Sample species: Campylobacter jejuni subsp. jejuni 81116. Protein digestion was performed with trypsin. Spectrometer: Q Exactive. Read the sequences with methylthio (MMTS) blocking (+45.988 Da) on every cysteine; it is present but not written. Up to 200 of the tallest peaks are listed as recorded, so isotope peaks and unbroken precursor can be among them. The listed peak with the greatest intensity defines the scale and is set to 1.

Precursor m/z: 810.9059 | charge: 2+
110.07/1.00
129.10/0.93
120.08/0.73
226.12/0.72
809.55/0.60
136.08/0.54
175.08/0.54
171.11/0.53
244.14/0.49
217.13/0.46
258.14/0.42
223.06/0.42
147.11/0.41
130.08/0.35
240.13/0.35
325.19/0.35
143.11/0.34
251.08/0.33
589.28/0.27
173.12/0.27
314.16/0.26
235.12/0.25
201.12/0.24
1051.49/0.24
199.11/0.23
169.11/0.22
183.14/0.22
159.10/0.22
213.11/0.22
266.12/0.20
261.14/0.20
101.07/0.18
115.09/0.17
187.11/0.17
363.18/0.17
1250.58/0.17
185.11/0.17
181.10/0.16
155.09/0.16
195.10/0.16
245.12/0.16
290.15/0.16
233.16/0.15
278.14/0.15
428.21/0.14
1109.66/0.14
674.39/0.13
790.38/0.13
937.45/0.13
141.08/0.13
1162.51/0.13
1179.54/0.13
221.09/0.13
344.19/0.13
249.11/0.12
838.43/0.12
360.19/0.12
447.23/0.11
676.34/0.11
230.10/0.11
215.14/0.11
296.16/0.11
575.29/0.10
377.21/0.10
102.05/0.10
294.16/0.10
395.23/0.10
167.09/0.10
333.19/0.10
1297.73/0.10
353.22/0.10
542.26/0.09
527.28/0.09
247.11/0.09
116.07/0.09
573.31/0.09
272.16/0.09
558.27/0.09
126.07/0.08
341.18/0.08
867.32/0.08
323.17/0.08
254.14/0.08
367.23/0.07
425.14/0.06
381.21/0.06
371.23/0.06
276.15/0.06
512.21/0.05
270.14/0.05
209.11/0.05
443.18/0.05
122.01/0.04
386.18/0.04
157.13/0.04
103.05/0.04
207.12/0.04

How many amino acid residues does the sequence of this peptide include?
Its length is 14 residues.

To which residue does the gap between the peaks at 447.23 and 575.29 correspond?
The interval measures 128.06 and matches glutamine (Q), residue mass 128.06.

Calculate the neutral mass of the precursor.
The value is 1619.797 Da, the product of (m/z − 1.00728) and 2.

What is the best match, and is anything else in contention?
1. AVSLAQNFNTQNWK 99%

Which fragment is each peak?
120.08 immonium F, 171.11 b2, 258.14 b3, 240.13 b3-18, 143.11 a2, 1051.49 y8, 101.07 immonium Q, 1250.58 y10, 790.38 y6, 937.45 y7, 1162.51 y9-17, 1179.54 y9, 447.23 y3, 676.34 y5, 575.29 y4, 333.19 y2, 353.22 b4-18, 558.27 y4-17, 371.23 b4

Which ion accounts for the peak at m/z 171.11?
You are looking at b2 at m/z 171.11, which corresponds to the first 2 residues (AV), charge 1+.

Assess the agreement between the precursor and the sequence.
theoretical_mz=810.9101; error=-5.2 ppm.

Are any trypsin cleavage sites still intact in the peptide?
None present.